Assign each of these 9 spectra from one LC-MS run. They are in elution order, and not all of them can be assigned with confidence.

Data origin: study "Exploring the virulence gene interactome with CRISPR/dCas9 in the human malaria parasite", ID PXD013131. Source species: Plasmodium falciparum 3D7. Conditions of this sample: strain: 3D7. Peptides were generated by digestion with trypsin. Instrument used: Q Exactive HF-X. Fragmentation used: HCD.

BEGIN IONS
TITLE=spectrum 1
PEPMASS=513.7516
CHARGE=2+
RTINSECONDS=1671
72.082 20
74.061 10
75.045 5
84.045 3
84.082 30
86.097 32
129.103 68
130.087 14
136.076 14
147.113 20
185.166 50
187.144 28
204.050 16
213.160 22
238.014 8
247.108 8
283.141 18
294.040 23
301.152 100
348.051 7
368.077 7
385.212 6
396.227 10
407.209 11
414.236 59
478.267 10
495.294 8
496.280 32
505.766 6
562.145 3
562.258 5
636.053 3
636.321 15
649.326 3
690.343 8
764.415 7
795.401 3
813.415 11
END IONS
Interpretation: no peptide assigned

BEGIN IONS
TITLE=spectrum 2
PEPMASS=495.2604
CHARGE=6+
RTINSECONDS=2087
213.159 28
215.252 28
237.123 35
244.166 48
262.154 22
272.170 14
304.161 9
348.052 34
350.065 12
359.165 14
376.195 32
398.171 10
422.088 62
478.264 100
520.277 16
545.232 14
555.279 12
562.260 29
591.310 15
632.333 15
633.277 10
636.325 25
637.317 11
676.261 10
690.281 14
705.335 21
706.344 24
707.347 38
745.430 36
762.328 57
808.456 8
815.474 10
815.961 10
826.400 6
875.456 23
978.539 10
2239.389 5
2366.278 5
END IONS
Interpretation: none found

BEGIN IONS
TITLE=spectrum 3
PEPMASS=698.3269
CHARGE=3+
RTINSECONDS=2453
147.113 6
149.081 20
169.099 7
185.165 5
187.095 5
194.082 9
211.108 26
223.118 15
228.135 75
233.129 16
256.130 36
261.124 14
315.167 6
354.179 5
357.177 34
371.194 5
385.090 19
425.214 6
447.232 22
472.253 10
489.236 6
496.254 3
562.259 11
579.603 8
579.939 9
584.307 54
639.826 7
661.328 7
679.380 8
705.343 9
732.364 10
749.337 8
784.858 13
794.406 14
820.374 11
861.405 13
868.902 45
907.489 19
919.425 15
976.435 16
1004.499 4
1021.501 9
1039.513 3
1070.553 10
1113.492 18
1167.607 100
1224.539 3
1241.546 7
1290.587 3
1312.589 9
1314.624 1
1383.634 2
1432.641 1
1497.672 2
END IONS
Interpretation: none found

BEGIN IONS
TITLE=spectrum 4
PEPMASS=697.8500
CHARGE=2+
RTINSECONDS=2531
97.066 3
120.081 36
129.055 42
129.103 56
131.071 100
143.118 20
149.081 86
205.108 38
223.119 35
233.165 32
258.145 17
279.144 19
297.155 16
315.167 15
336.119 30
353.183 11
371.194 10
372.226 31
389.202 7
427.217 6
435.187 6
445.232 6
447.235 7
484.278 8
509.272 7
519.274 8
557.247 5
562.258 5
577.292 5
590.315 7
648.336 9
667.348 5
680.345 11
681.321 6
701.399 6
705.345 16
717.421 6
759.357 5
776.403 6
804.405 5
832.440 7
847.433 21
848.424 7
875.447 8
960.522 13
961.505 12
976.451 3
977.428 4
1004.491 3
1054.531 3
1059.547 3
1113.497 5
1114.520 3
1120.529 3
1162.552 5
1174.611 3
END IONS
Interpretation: unassigned

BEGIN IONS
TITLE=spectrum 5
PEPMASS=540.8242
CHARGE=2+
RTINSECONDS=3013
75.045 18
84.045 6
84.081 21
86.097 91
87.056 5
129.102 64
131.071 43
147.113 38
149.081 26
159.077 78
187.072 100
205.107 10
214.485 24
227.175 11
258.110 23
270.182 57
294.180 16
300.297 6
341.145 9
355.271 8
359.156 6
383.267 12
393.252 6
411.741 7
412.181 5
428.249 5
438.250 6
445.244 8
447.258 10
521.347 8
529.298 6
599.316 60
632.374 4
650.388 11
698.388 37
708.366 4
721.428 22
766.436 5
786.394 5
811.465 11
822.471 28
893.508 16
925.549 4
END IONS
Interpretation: GVLLVGPPGSGK
How sure: fairly high
Identified fragments: 147.113: y1; 445.244: y5; 599.316: y7; 698.388: y8; 811.465: y9; 270.182: b3; 383.267: b4; 521.347: b6-H2O; 129.102: a2; 355.271: a4; 227.175: LL internal; 84.081: imm. K-NH3; 86.097: imm. L/I

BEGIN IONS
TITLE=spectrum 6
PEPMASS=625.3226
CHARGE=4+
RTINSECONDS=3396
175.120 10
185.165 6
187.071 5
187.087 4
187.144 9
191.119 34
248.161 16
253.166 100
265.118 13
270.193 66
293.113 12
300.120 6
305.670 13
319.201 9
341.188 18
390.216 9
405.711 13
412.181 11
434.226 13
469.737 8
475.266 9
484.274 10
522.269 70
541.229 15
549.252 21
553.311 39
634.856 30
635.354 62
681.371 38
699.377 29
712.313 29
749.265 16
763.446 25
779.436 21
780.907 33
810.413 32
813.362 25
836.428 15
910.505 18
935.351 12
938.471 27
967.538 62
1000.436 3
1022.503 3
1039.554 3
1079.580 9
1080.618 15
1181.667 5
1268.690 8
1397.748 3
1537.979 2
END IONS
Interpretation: no peptide assigned

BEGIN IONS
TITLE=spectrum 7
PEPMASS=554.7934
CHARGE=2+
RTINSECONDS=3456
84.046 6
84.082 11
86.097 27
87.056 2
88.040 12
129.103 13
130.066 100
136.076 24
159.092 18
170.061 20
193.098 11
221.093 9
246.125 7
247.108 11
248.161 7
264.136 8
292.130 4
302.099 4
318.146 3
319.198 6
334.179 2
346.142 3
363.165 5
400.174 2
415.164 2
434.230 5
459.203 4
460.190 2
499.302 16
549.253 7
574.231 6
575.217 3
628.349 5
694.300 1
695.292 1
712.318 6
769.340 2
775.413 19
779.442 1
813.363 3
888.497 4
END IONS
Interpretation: GYIFEPNIR
How sure: medium
Identified fragments: 499.302: y4; 628.349: y5; 775.413: y6; 888.497: y7; 221.093: b2; 334.179: b3; 193.098: a2; 84.046: imm. E-H2O; 86.097: imm. L/I; 87.056: imm. N; 136.076: imm. Y

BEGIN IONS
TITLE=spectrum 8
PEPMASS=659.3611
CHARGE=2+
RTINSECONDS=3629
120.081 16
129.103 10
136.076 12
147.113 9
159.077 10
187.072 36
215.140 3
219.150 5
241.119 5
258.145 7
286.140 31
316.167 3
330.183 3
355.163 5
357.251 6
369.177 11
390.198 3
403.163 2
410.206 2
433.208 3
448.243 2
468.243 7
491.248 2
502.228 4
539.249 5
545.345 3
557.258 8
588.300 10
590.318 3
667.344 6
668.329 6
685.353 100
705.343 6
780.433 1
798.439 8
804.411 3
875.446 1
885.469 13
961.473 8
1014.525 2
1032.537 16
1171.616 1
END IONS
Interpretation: none found
A peptide near this m/z would explain some peaks: DAVFSLPPTNEK (2+, m/z 659.34): 147.113: y1; 187.072: b2; 286.140: b3; 390.198: y3; 433.208: b4; 491.248: y4; 588.300: y5; 685.353: y6; 798.439: y7; 885.469: y8; 1032.537: y9

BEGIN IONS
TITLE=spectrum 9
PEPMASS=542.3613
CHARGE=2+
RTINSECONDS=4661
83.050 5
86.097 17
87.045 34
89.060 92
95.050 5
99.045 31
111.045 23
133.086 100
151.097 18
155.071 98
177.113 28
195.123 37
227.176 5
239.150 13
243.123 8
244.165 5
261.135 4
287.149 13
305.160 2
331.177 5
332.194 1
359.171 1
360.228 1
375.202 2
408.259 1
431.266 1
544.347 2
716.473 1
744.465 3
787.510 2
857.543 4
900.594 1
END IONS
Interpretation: ILISIGNILK
How sure: low
Identified fragments: 544.347: y5; 744.465: y7; 857.543: y8; 227.176: b2; 86.097: imm. L/I